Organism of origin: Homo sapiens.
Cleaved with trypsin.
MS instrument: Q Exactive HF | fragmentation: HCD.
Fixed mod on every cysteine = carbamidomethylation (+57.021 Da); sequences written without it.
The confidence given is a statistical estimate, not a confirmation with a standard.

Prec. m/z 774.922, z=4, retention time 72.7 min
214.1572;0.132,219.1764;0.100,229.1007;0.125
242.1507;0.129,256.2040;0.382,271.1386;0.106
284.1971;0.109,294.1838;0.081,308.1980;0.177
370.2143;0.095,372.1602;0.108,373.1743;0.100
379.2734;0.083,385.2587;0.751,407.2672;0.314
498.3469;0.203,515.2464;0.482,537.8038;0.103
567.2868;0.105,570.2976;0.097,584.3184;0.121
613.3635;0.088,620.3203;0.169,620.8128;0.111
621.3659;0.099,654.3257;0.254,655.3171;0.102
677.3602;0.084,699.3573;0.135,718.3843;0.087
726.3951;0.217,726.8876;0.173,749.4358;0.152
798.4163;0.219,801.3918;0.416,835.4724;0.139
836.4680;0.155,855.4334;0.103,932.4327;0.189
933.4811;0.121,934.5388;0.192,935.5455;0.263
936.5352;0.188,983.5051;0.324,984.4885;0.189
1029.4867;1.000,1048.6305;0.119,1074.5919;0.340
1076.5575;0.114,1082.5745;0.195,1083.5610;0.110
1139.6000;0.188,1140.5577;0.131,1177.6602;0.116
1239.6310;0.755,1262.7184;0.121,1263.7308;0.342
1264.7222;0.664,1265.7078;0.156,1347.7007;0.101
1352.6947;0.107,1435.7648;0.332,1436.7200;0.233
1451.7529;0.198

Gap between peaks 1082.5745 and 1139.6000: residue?
The peaks are 57.0255 apart, matching glycine (G) with residue mass 57.0215.

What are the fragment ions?
| m/z | ion |
|---|---|
| 567.2868 | y5 |
| 654.3257 | y6 |
| 801.3918 | y7 |
| 932.4327 | y8 |
| 1029.4867 | y9 |
| 515.2464 | y9(2+) |
| 1239.6310 | y11 |
| 620.3203 | y11(2+) |
| 1435.7648 | y13 |
| 718.3843 | y13(2+) |
| 372.1602 | b3 |
| 584.3184 | b5 |
| 699.3573 | b6 |
| 798.4163 | b7 |
| 855.4334 | b8 |
| 983.5051 | b9 |
| 1082.5745 | b10 |
| 1139.6000 | b11 |
| 570.2976 | b11(2+) |
| 1352.6947 | b13 |
| 1451.7529 | b14 |
| 726.3951 | b14(2+) |
| 1074.5919 | b21-NH3(2+) |
| 229.1007 | internal PM |
| 271.1386 | internal GVN |
| 294.1838 | internal PVP |
| 308.1980 | internal PIP |
| 407.2672 | internal VPIP |

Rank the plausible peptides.
YAHLVDVGQVGVNVPIPVPLPMFSFTGSR (99%)

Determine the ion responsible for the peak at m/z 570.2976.
Assignment for m/z 570.2976: b11(2+), i.e. the first 11 residues (YAHLVDVGQVG), charge 2+.

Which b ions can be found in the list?
b3, b5, b6, b7, b8, b9, b10, b11, b13 and b14.

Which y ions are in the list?
y5, y6, y7, y8, y9, y11 and y13.